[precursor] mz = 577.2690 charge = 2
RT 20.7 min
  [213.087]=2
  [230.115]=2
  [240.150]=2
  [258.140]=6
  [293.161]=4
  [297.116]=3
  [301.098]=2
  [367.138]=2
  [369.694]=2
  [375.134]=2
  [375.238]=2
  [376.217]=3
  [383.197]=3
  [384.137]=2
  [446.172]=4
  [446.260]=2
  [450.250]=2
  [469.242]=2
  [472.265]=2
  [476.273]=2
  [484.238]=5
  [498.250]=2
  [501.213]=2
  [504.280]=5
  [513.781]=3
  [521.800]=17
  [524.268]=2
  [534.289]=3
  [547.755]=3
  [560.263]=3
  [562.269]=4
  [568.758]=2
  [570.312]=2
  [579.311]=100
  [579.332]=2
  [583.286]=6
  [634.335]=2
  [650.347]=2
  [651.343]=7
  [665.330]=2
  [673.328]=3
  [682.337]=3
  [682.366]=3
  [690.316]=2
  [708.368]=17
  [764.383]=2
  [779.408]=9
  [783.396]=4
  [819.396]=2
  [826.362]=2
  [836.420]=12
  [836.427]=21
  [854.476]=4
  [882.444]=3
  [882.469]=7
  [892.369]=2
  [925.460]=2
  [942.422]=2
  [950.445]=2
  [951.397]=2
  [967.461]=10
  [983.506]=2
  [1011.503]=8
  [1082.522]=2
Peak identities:
y3 +TQK 376.217
y4 +Q 504.280
y5 +F 651.343
y6 +G 708.368
y7 +A 779.408
y8 +G 836.427
y9 +M 967.461
y9++ 484.238
b4 375.134
b5 +A 446.172
y2-NH3 258.140
y8-NH3 819.396
y9-NH3 950.445
p-NH3++ 568.758
First choice: ADMGAGFQTQK [0.99]
Monoisotopic mass: 1152.5234 Da
Precursor mass error: +0.1 ppm
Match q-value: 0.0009
From protein: Outer membrane protein beta-barrel domain-containing protein (SAMN05444388_101417, O30488)
Measured neutral mass: 1152.523 Da
Order not fixed by the main ion series: A1-D2, T9-K11

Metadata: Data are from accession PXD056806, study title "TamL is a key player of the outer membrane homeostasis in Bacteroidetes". The origin of the sample is Flavobacterium johnsoniae. The sample: medium: CYE medium. Proteolysis was carried out with trypsin. The instrument in this experiment was timsTOF Pro.